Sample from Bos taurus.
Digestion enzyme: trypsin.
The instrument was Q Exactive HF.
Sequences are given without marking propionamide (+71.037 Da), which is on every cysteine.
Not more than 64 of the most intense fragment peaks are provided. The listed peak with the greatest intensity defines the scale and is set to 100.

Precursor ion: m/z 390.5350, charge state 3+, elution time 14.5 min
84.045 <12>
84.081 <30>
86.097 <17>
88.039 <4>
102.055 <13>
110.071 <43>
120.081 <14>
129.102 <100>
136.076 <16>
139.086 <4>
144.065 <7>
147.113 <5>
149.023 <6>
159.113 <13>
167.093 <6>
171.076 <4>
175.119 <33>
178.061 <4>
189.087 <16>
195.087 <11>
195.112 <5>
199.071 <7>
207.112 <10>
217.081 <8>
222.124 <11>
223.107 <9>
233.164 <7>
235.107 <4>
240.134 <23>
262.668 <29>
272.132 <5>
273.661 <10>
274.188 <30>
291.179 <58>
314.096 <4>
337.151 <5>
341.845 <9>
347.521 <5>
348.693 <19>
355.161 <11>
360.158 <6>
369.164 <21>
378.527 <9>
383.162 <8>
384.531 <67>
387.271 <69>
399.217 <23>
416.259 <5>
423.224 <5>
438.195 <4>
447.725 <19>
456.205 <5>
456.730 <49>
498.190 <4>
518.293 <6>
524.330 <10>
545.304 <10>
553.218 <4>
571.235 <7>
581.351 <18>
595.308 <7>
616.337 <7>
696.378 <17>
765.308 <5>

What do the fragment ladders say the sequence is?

For precursor m/z 390.5350 and charge 3+: neutral mass 1168.583 Da.

y series, C-terminal end first, starting from the mass of water plus a proton (19.018):
y1 175.119: +156.101 = R
y2 274.188: +99.069 = V
y3 387.271: +113.083 = L/I
y4 524.330: +137.059 = H
y5 581.351: +57.021 = G
y6 696.378: +115.027 = D
Subtract the last y ion from the whole peptide (MH+): 473.21 = residues left unassigned

The steps fix [473.21]DGHLVR, where a mass stands for residues that they leave open. Each L may be isoleucine.

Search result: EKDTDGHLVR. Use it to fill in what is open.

EKDT weighs 473.212, for the gap of 473.21.
Peptide mass: 1168.584 Da (calculated).

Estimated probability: 0.99
Matched peaks:
- 175.119: y1
- 274.188: y2
- 387.271: y3
- 524.330: y4
- 262.668: y4++
- 581.351: y5
- 291.179: y5++
- 696.378: y6
- 348.693: y6++
- 399.217: y7++
- 456.730: y8++
- 347.521: y9+++
- 447.725: y8-H2O++
- 240.134: b2-H2O
- 355.161: b3-H2O
- 456.205: b4-H2O
- 571.235: b5-H2O
- 765.308: b7-H2O
- 383.162: b7-H2O++
- 102.055: a1
- 384.531: parent-H2O+++
- 167.093: internal GH-CO
- 189.087: internal DT-CO
- 195.087: internal GH
- 199.071: internal DT-H2O
- 217.081: internal DT
- 84.045: imm(E-H2O)
- 84.081: imm(K-NH3)
- 86.097: imm(L/I)
- 88.039: imm(D)
- 110.071: imm(H)